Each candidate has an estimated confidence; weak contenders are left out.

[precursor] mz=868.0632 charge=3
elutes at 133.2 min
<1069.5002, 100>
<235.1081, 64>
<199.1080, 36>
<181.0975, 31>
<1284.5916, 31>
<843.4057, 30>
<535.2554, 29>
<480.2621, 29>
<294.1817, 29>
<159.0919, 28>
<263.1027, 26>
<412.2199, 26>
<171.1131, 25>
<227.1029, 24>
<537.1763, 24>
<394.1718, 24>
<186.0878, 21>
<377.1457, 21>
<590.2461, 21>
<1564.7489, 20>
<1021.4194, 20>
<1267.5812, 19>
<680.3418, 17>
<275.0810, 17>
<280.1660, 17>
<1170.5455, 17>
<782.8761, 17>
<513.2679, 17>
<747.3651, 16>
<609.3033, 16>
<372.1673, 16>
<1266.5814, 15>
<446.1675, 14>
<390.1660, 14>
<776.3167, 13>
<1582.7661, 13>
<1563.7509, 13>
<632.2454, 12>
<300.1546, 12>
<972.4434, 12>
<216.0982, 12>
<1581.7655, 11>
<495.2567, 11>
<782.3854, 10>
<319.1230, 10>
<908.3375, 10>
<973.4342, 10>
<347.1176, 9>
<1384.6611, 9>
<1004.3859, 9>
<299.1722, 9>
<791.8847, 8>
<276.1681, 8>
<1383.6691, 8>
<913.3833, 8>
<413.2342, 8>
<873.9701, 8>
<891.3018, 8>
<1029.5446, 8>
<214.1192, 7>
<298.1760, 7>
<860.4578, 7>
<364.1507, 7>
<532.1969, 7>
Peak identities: 294.1817 y2, 480.2621 y3, 609.3033 y4, 680.3418 y5, 843.4057 y6, 972.4434 y7, 1069.5002 y8, 535.2554 y8^2, 1170.5455 y9, 1284.5916 y10, 1383.6691 y11, 1581.7655 y13, 263.1027 b2, 377.1457 b3, 537.1763 b4, 908.3375 b7, 1021.4194 b8, 1266.5814 y10-18, 1563.7509 y13-18, 782.3854 y13-18^2, 782.8761 y13-17^2, 1004.3859 b8-17, 235.1081 a2, 171.1131 internal PT-28, 181.0975 internal PT-18, 186.0878 internal GQ, 199.1080 internal PT, 214.1192 internal VN, 216.0982 internal NT, 227.1029 internal PE, 275.0810 internal NC[Carbamidomethyl], 280.1660 internal PTV-18, 298.1760 internal PTV, 299.1722 internal GQL, 319.1230 internal C[Carbamidomethyl]W-28, 347.1176 internal C[Carbamidomethyl]W, 364.1507 internal EYA, 372.1673 internal WGQ, 390.1660 internal PEY, 412.2199 internal PTVN, 513.2679 internal PTVNT, 532.1969 internal C[Carbamidomethyl]WGQ, 590.2461 internal PEYAE, 159.0919 immonium W, 1267.5812 y10-18 iso1, 1384.6611 y11 iso1, 1564.7489 y13-18 iso1, 1582.7661 y13 iso1
Peptide call: DFNC[Carbamidomethyl]WGQLPTVNTPEYAEWFK
Chance of being right: 99%
Mass error: +1.7 ppm | Intensity explained: 85% | Cleavages seen: 15 of 20 | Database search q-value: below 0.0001 | Residues whose order the peaks leave open: D1-F2, W5-Q7, P9-T10, F20-K21

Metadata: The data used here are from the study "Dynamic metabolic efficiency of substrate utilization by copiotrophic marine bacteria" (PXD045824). Species listed for the study: Alteromonas macleodii and Ruegeria pomeroyi DSS-3. Experimental condition: strain: DSS-3; material: cells; medium: acetate. Enzyme: trypsin. MS/MS acquired on Orbitrap Fusion.